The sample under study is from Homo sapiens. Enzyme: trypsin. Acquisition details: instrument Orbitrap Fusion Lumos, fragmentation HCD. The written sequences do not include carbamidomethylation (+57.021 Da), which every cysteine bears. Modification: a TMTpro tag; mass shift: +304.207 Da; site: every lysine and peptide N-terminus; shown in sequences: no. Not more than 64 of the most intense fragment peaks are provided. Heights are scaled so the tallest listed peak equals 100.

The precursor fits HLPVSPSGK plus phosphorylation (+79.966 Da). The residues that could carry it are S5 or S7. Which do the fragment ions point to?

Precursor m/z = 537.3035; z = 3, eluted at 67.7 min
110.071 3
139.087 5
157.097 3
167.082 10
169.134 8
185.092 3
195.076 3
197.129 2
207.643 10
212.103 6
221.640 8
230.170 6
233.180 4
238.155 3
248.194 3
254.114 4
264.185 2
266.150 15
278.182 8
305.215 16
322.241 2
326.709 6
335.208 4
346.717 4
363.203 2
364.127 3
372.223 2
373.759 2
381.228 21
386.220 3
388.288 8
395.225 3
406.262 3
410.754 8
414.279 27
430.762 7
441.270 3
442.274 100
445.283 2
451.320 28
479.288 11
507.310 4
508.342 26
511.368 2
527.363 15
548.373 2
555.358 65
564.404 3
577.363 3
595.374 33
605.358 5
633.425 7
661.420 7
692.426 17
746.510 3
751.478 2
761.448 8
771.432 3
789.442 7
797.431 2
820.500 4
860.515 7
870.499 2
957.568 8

S5 carries the modification: HLPVS(+79.97)PSGK. When tested against y4++ at 346.717, y3 at 595.374 and y4 at 692.426, the placement at S5 holds and the placement at S7 does not.

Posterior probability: 0.99
Peak labels: imm(H) 110.071, PS-CO internal 157.097, PS-H2O internal 167.082, PV-CO internal 169.134, PS internal 185.092, PV internal 197.129, b1++ 221.640, b2++ 278.182, tag ion 305.215, b3++ 326.709, y4++ 346.717, PVS(+79.97) internal 364.127, y5-H3PO4++ 381.228, b5-H3PO4++ 410.754, a1 414.279, y6-H3PO4++ 430.762, b1 442.274, y1 451.320, y7-H3PO4++ 479.288, y2 508.342, a2 527.363, b2 555.358, y3-H2O 577.363, y3 595.374, y4 692.426, b4 751.478, y5-H3PO4 761.448, b5-H3PO4 820.500, y6-H3PO4 860.515, y7-H3PO4 957.568